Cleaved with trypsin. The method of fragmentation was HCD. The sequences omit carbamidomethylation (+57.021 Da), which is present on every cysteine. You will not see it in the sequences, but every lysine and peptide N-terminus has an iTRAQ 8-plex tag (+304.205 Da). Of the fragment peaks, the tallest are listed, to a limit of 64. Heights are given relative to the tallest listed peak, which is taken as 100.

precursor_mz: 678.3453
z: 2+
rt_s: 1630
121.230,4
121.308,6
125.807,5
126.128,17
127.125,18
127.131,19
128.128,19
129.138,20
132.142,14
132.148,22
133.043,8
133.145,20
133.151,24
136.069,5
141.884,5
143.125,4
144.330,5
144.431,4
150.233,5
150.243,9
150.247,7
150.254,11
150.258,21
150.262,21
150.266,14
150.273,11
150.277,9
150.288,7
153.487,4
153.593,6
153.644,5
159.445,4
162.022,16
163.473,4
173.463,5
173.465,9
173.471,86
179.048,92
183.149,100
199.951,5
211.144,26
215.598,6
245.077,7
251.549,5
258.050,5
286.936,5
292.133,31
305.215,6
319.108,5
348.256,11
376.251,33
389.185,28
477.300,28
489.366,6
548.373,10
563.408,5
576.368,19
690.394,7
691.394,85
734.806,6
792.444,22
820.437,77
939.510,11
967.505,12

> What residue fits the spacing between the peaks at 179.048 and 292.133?
Taking the difference yields 113.085, in agreement with leucine or isoleucine (L/I), residue mass 113.084.

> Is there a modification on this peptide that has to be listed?
No modifications to list.

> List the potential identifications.
ATVDEFPLC - 99%

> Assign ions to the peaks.
133.043 -> immonium C(cam), 179.048 -> y1, 292.133 -> y2, 305.215 -> intact tag, 348.256 -> a1, 376.251 -> b1, 389.185 -> y3, 477.300 -> b2, 548.373 -> a3, 576.368 -> b3, 691.394 -> b4, 792.444 -> a5, 820.437 -> b5, 939.510 -> a6, 967.505 -> b6

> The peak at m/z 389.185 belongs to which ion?
The peak at m/z 389.185 is y3: the last 3 residues (PLC), charge 1+.

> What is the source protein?
Large ribosomal subunit protein uL16 (RPL10, P41805), residues 41 to 49.